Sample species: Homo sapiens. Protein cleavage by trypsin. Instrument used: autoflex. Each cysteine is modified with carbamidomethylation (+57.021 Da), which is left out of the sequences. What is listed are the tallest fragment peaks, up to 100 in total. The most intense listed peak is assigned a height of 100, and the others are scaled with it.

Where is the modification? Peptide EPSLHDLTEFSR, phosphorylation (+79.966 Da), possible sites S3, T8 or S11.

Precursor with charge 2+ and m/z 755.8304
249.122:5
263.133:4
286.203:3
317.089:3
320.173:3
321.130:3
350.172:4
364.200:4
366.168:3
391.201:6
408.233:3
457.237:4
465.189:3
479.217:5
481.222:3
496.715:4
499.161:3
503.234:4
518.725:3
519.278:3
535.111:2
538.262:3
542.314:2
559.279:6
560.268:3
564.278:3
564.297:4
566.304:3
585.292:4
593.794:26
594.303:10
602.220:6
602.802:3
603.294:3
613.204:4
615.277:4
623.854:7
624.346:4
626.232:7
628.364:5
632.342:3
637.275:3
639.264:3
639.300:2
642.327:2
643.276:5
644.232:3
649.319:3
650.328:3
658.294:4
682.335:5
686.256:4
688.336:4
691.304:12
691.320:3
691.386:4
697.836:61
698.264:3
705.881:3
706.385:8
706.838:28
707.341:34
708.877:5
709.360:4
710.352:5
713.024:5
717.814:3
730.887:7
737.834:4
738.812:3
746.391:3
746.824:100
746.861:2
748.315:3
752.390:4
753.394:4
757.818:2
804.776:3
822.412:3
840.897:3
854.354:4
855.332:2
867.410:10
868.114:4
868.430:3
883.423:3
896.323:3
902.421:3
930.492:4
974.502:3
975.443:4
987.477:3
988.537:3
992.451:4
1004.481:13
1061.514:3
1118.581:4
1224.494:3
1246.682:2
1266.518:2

Modification site S3, peptide EPS[+79.9663]LHDLTEFSR. On the basis of y9 2+ at 559.279, y6 at 752.390 and y7 at 867.410, the site that fits is S3, not T8. Checked against y9 2+ at 559.279, y6 at 752.390 and y7 at 867.410: S3 fits, no fit for S11.

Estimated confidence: 99%
Peak assignments: 746.824 is precursor-H2O 2+ | 707.341 is precursor-H3PO4 2+ M+1 | 706.838 is precursor-H3PO4 2+ | 593.794 is y10-H3PO4 2+ | 1004.481 is y8 | 691.304 is y11 2+ | 867.410 is y7 | 626.232 is b5-H2O | 559.279 is y9 2+ | 391.201 is y3-H2O | 854.354 is b7-H2O | 752.390 is y6 | 465.189 is int TEFS | 644.232 is b5 | 538.262 is y4 | 639.300 is y5 | 642.327 is y11-H3PO4 2+ | 1266.518 is y10-H2O